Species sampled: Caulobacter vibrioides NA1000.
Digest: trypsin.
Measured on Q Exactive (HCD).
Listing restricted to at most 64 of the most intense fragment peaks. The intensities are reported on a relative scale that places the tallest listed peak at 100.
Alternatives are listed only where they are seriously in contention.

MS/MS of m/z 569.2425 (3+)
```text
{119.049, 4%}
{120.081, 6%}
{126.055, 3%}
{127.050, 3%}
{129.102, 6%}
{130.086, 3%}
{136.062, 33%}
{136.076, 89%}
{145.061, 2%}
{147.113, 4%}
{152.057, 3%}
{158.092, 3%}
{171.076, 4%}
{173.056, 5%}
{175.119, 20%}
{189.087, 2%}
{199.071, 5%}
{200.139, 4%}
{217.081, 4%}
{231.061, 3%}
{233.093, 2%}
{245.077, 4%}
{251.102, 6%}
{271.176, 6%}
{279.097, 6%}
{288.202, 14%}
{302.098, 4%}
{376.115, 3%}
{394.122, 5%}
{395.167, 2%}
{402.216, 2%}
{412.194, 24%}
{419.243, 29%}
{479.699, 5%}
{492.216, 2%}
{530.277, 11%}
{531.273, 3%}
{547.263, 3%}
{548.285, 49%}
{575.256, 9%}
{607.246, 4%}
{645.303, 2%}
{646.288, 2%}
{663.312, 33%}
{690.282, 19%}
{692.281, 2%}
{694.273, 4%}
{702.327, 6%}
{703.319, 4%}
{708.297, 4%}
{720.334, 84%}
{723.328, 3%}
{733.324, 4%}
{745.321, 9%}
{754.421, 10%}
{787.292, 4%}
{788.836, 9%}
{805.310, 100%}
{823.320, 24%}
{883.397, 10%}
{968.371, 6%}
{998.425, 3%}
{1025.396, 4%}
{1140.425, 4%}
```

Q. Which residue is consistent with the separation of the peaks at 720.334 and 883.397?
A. Measured gap 163.063 versus residue mass 163.063: a match to tyrosine (Y).

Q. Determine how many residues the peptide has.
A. Residues: 14.

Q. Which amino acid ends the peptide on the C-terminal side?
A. R, that is, arginine.

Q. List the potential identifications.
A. ESGRYDDYGDEMLR - very high, 99%

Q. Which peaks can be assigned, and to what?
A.
127.05: internal SG-H2O
136.08: imm. Y
145.06: internal SG
158.09: y1-NH3
173.06: internal GD
175.12: y1
189.09: a2
199.07: b2-H2O
217.08: b2
231.06: internal DD
245.08: internal DE
251.10: internal YD-CO
271.18: y2-NH3
279.10: internal YD
288.20: y2
302.10: internal GDE
376.12: internal DEM
394.12: internal YDD
402.22: y3-NH3
412.19: b4-H2O
419.24: y3
492.22: internal GRYD
530.28: y4-H2O
548.29: y4
575.26: b5-H2O
645.30: y5-H2O
646.29: y5-NH3
663.31: y5
690.28: b6-H2O
702.33: y6-H2O
708.30: b6
720.33: y6
745.32: y12++
788.84: y13++
805.31: b7-H2O
823.32: b7
883.40: y7
968.37: b8-H2O
998.43: y8
1025.40: b9-H2O
1140.43: b10-H2O

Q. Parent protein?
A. Proline--tRNA ligase (proS, B8GWT1), residues 82 to 95.

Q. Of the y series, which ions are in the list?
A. y1, y2, y3, y4, y5, y6, y7, y8, y12 and y13.

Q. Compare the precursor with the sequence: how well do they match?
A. Theory gives m/z 569.2423; the error is then +0.4 ppm.